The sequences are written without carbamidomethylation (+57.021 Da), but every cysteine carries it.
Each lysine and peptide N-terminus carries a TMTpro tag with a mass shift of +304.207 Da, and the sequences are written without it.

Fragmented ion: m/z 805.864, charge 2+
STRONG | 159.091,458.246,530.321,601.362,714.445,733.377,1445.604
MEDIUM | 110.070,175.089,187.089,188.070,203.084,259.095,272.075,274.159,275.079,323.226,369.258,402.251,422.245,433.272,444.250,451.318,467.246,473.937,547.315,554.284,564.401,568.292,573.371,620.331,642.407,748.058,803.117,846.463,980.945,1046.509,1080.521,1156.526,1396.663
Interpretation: GPAAIEECCNW (tentative, 45%) or none of these (tentative, 55%)
Precursor neutral mass: 1609.713 Da
Fragment ions: 601.362 (b_4), 159.091 (imm W), 530.321 (b_3), 714.445 (b_5), 573.371 (a_4)

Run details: organism=Homo sapiens. Peptides were generated by digestion with trypsin. Spectra were recorded on Orbitrap Astral using HCD fragmentation.